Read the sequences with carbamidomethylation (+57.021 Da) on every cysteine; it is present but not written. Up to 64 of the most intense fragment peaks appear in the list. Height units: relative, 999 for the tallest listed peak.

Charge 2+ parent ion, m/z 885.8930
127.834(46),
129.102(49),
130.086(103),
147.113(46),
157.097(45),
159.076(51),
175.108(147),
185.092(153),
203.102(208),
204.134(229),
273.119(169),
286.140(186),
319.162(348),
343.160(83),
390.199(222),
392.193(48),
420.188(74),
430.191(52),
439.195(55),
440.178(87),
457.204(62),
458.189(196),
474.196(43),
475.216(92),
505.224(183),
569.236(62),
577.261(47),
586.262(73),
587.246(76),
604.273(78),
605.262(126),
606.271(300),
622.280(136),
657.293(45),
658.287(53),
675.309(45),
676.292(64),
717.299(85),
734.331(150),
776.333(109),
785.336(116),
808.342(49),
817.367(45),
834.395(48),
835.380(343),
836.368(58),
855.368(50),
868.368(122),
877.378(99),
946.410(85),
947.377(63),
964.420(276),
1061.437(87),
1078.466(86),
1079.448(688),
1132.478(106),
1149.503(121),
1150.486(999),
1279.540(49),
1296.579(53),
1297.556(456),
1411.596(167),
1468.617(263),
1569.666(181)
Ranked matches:
#1 TTTGNFADETQTDANGK, 99%
Chemical formula: C71H111N21O32
Calculated mass: 1769.7704 Da
Intensity explained: 41%
Cleavages seen: 10 of 16
Marked peaks:
129.102: y1-H2O
130.086: y1-NH3
147.113: y1
175.108: a2
185.092: b2-H2O
203.102: b2
204.134: y2
273.119: int. TGN
286.140: b3-H2O
343.160: b4-H2O
420.188: int. TGNF
457.204: b5-H2O
458.189: b5-NH3
475.216: b5
604.273: b6-H2O
605.262: b6-NH3
622.280: b6
675.309: b7-H2O
676.292: b7-NH3
734.331: y14(2+)
776.333: y15-NH3(2+)
808.342: b8
817.367: y8-NH3
834.395: y8
835.380: y16(2+)
877.378: precursor-NH3(2+)
946.410: y9-NH3
1061.437: y10-NH3
1078.466: y10
1132.478: y11-NH3
1149.503: y11
1279.540: y12-NH3
1296.579: y12

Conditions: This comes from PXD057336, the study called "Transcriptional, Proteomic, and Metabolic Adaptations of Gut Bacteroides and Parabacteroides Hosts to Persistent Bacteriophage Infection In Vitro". Protease used: trypsin. The mass spectrometer used was Orbitrap Exploris 480, with HCD as the fragmentation method.